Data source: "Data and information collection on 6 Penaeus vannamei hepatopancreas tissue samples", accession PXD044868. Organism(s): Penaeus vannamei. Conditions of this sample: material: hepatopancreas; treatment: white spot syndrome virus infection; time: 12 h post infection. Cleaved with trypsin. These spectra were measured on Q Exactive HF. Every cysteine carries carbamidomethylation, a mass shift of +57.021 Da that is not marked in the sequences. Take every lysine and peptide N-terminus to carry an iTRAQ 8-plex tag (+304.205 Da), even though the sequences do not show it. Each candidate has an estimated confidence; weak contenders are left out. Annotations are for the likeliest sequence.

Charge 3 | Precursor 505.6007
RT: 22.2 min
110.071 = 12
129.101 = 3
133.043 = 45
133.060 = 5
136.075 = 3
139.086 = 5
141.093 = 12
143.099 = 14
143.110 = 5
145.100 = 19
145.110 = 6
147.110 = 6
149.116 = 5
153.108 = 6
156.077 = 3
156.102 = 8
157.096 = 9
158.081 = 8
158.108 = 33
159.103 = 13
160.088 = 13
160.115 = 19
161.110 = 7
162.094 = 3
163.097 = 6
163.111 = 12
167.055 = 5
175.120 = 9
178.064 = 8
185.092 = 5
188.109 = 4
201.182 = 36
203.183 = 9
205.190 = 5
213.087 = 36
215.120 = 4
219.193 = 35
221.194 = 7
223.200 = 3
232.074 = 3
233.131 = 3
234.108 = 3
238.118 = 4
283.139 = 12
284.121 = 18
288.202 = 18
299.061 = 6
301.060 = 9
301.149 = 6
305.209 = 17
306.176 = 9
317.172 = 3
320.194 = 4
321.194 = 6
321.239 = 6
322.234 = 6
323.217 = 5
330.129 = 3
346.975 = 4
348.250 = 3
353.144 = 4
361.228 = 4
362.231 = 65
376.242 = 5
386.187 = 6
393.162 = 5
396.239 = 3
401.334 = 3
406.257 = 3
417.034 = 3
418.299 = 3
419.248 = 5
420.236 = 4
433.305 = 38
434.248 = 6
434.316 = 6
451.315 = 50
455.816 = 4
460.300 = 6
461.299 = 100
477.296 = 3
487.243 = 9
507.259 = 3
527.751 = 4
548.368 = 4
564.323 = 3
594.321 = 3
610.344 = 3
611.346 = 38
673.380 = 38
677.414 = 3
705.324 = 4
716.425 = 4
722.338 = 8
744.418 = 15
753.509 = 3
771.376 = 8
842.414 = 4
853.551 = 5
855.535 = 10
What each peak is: b2 461.299, b1 362.231, y1 451.315, imm(C(cam)) 133.043, b4 673.380, a2 433.305, y2 611.346, int PDA 284.121, intact tag 305.209, b5 744.418, y2²⁺ 306.176, y3 771.376, y3²⁺ 386.187, y4 842.414, y6²⁺ 527.751, a5 716.425, y2-NH3 594.321
Peptide call: GVPDACCK
Posterior probability: 0.99
PTMs: only the fixed ones; Calculated monoisotopic mass: 1513.7842 Da; Precursor error: -2.6 ppm; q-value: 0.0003; Source protein: CD63 antigen (C7M84_004730, A0A423TJM1); Location: 75-82; Neutral mass: 1513.780 Da